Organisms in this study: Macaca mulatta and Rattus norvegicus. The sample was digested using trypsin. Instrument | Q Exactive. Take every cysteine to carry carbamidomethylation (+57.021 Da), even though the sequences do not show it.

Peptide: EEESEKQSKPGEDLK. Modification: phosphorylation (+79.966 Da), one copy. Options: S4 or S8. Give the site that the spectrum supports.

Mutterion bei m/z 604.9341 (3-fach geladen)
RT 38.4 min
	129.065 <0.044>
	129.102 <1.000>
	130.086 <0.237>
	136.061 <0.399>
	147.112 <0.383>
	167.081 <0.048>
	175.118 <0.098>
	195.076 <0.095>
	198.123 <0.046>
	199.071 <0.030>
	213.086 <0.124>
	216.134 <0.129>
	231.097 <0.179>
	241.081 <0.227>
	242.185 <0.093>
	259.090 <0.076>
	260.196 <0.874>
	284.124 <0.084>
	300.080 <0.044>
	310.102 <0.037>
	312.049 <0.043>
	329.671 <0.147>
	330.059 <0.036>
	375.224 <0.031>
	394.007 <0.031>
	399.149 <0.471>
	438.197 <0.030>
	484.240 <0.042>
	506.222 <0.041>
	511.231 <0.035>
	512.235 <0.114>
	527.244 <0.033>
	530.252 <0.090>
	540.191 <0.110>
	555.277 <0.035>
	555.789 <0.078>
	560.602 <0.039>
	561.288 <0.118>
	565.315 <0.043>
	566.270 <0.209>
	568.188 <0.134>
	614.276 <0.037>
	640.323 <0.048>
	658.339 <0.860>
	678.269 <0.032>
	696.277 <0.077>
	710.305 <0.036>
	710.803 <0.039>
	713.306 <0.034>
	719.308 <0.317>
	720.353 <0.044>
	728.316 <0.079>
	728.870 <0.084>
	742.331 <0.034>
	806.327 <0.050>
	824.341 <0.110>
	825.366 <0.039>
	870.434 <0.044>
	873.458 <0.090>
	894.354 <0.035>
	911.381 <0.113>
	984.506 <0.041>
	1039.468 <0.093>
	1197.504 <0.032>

Evidence: y10²⁺ at 565.315 and y8 at 873.458. Fits S4. Does not fit S8. The residue carrying it is S4: EEES[+79.9663]EKQSKPGEDLK.

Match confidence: almost certain, 98%
Marked peaks:
ion	m/z
y1-H2O	129.10
y1-NH3	130.09
y1	147.11
int SK-H2O	198.12
int SK	216.13
a2	231.10
b2-H2O	241.08
y2-H2O	242.19
b2	259.09
y2	260.20
int PGE	284.12
y6²⁺	329.67
y3	375.22
int PGED	399.15
int PGEDL	512.24
y5	561.29
y10²⁺	565.32
y6-H2O	640.32
y6	658.34
b13-H3PO4²⁺	728.32
y13-H3PO4²⁺	728.87
y8	873.46
y9-NH3	984.51